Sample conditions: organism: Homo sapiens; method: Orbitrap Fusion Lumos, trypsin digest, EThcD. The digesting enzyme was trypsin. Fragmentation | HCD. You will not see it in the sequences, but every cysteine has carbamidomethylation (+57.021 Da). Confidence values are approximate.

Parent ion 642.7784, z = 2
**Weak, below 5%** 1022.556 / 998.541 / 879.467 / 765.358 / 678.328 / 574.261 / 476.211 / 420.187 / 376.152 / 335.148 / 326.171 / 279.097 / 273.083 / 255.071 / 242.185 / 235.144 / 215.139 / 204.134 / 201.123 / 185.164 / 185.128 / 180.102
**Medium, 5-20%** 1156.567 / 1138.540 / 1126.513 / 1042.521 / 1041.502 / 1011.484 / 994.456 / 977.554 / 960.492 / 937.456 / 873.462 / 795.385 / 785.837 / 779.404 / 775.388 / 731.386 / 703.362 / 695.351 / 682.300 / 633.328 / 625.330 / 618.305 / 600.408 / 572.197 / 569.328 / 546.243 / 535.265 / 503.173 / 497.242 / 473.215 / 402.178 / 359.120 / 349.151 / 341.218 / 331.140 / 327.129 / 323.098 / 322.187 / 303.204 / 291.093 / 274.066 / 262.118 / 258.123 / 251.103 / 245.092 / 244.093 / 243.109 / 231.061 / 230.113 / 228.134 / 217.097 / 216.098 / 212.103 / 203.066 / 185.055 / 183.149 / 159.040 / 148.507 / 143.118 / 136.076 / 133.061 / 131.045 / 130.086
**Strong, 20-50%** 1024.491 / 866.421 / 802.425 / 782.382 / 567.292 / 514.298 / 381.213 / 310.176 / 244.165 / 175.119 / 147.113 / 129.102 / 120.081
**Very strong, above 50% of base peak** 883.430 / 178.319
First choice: (+43.01)-DDQTSQWAYK
ID confidence: 90%
Chemical formula: C55H77N15O21
Monoisotopic mass: 1283.5418 Da
Intensity explained: 32%
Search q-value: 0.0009
Observed mass: 1283.542 Da
Order not fixed by the main ion series: none
Peak labels:
y1 +K	147.113
y2 +Y	310.176
y3 +A	381.213
y4 +W	567.292
y5 +Q	695.351
y6 +S	782.382
y7 +T	883.430
y8 +Q	1011.484
y9 +D	1126.513
b1 +(+43.01)-D	159.040
b2 +D	274.066
b4 +QT	503.173
y1-H2O	129.102
y1-NH3	130.086
y5-NH3	678.328
y6-NH3	765.358
y8-NH3	994.456
y8-H2O 2+	497.242
b5-H2O	572.197
a1	131.045
int SQW	402.178
int SQWA	473.215
imm. Y	136.076